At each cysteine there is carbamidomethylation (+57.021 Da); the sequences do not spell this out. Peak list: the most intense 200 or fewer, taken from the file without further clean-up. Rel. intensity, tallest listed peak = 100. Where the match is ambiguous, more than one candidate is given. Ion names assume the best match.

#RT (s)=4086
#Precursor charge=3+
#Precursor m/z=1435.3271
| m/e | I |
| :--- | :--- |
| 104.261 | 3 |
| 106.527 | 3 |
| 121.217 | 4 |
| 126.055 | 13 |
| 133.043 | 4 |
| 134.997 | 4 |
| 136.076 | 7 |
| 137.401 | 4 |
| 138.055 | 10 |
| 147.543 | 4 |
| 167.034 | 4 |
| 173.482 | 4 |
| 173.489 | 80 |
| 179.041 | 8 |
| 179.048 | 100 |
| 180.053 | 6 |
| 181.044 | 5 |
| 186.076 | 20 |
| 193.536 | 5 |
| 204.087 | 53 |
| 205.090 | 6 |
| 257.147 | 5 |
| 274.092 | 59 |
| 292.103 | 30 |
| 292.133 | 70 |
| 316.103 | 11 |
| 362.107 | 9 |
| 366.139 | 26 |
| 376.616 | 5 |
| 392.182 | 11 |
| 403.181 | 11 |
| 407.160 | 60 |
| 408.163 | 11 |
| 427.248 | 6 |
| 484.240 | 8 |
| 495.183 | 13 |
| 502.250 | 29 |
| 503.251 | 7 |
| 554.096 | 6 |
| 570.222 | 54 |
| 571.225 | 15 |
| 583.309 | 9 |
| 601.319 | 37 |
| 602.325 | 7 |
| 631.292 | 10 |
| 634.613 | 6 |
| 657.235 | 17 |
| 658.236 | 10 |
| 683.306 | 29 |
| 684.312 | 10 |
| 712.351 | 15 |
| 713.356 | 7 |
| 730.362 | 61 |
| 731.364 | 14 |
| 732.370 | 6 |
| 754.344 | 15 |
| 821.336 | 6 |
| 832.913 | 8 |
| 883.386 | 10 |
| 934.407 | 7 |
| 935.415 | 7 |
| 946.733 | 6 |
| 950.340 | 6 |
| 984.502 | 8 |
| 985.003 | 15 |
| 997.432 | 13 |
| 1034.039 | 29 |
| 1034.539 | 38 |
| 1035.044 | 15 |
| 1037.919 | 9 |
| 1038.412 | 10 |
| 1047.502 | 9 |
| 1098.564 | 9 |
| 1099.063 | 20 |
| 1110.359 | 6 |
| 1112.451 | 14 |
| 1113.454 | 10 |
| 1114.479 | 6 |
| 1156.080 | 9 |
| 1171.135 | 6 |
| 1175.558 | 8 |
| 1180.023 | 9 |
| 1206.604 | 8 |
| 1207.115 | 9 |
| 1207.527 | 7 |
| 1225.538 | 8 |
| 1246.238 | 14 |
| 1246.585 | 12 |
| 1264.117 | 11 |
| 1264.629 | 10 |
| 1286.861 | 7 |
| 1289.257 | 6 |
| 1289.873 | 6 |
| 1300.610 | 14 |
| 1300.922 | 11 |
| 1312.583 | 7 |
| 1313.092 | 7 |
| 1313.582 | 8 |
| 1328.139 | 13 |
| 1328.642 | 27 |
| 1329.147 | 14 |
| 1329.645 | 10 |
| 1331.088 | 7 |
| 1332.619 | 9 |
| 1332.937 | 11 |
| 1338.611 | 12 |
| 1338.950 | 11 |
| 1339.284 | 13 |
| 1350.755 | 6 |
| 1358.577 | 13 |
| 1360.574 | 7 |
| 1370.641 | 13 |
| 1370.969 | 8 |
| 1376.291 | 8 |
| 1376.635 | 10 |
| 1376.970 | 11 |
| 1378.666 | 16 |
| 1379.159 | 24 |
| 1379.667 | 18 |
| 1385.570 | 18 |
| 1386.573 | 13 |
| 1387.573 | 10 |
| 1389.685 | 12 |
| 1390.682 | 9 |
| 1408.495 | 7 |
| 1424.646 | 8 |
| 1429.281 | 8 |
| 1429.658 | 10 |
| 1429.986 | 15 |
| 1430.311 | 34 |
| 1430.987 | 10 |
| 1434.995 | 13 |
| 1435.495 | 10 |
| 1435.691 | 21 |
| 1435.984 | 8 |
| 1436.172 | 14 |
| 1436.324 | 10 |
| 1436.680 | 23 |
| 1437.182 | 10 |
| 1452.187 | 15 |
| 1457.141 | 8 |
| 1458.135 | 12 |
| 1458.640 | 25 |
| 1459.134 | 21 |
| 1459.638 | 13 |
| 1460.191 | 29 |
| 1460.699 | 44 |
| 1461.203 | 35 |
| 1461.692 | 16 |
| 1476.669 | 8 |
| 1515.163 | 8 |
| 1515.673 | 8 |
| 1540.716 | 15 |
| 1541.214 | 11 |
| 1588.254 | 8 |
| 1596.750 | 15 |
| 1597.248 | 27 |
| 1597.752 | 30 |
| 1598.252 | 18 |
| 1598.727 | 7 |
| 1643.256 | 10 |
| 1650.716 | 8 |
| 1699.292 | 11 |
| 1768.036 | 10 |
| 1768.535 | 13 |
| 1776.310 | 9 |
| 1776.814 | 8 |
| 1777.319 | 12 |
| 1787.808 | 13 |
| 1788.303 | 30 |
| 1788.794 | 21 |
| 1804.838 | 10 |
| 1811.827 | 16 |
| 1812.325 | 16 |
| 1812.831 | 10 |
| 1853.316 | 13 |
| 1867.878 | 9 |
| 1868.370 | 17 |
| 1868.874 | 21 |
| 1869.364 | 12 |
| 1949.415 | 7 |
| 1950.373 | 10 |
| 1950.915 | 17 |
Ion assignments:
179.048	y1 +C
292.133	y2 +I
407.160	y3 +D
570.222	y4 +Y
683.306	y5 +L
754.344	y6 +A
883.386	y7 +E
997.432	y8 +N
1112.451	y9 +D
1225.538	y10 +I
1385.570	y11 +C
1458.135	y24^2+
1787.808	y30^2+
403.181	b4
502.250	b5 +V
601.319	b6 +V
730.362	b7 +E
1175.558	b11
1389.685	b13 +TL
984.502	b18^2+
1034.039	b19^2+ +V
1098.564	b20^2+ +E
1328.139	b24^2+
1378.666	b25^2+ +T
1460.191	b26^2+ +Y
1596.750	b28^2+ +CI
1867.878	b33^2+
1949.415	b34^2+ +Y
1207.527	y10-H2O
484.240	b5-H2O
583.309	b6-H2O
712.351	b7-H2O
1588.254	b28-NH3^2+
1429.658	precursor-NH3^3+
392.182	int. LYD
133.043	imm. C(cam)
136.076	imm. Y
180.053	y1 isotope
408.163	y3 isotope
503.251	b5 isotope
571.225	y4 isotope
602.325	b6 isotope
684.312	y5 isotope
713.356	b7-H2O isotope
731.364	b7 isotope
732.370	b7 2nd isotope
985.003	b18^2+ isotope
1034.539	b19^2+ isotope
1035.044	b19^2+ 2nd isotope
1099.063	b20^2+ isotope
1113.454	y9 isotope
1328.642	b24^2+ isotope
1329.147	b24^2+ 2nd isotope
1329.645	b24^2+ 3rd isotope
1379.159	b25^2+ isotope
1379.667	b25^2+ 2nd isotope
1386.573	y11 isotope
1387.573	y11 2nd isotope
1390.682	b13 isotope
1429.986	precursor-NH3^3+ isotope
1430.311	precursor-NH3^3+ 2nd isotope
1458.640	y24^2+ isotope
1459.134	y24^2+ 2nd isotope
1459.638	y24^2+ 3rd isotope
1460.699	b26^2+ isotope
1461.203	b26^2+ 2nd isotope
1597.248	b28^2+ isotope
1597.752	b28^2+ 2nd isotope
1598.252	b28^2+ 3rd isotope
1788.303	y30^2+ isotope
1788.794	y30^2+ 2nd isotope
1868.370	b33^2+ isotope
1868.874	b33^2+ 2nd isotope
1869.364	b33^2+ 3rd isotope
Best candidate: VSDTVVEPYNATLSIHQLVENTDETYCIDNEALYDIC - 99%
Modified residues: only the fixed ones
Error: +3.1 ppm
Bond coverage: 22 of 36
Protein: Tubulin beta-3 chain (TUBB3, Q13509)
Position in protein: 175-211
Taxon: Homo sapiens
Specificity: one end was not made by the enzyme
Stretches of unproven order: V1-T4, P8-A11, T12-L13, S14-L18, N21-E24

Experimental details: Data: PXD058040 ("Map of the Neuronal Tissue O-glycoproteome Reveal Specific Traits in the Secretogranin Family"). The origin of the sample is Homo sapiens. Recorded for this sample: strain: SH-SY5Y; material: conditioned culture medium (secretome); genotype: wild type; medium: serum-free RPMI. The proteins had been digested by trypsin. Run on Orbitrap Fusion, fragmented with HCD.